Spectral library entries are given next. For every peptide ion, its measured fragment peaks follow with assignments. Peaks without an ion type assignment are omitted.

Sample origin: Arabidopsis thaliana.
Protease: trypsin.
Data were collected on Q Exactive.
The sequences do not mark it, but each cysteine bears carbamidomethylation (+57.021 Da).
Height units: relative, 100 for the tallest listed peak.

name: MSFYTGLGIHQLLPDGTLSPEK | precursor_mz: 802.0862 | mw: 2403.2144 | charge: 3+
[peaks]
348.132 27 <b3-H2O> | 373.215 26 <y3> | 460.244 9 <y4>
717.888 13 <y13^2> | 731.396 26 <y7> | 846.429 7 <y8>
887.998 32 <y17^2> | 938.518 48 <y18^2> | 943.479 100 <y9>
1011.543 8 <y19-NH3^2> | 1020.049 49 <y19^2> | 1056.556 31 <y10>
1085.078 13 <y20-NH3^2> | 1137.108 41 <y21^2> | 1169.648 36 <y11>
1279.717 11 <y12-H2O> | 1297.691 24 <y12> | 1434.761 18 <y13>
Reliability: 0.99